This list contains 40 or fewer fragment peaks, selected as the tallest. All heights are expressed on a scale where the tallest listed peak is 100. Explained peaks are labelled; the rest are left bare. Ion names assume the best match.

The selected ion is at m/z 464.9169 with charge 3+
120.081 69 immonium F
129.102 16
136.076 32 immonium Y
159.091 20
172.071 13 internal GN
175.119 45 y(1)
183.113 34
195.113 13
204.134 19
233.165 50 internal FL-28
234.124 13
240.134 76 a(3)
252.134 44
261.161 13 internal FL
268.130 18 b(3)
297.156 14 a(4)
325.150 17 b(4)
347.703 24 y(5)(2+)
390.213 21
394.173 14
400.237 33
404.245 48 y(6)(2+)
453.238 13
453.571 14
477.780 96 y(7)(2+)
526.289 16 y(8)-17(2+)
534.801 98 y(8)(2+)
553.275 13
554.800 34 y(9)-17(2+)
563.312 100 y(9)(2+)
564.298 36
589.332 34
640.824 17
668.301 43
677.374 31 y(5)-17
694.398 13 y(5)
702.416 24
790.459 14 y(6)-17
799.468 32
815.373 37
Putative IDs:
- GD(-h2o)IGNFLLSYRR - 85%
Modifications: dehydration on D2; Formula: C63H97N19O17; Theoretical neutral mass: 1391.7310 Da; Bonds covered: 6 of 11; Protein match: Saxitoxin and tetrodotoxin-binding protein 1 (A0A8C4IPC3); Protein positions: 142-153; Residues whose order the peaks leave open: G1-I3, L8-R11

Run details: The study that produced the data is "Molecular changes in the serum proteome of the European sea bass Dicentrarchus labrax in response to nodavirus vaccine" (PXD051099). organism=Dicentrarchus labrax. Recorded for this sample: material: blood serum. Digested with trypsin. The spectra were recorded on Orbitrap Exploris 480.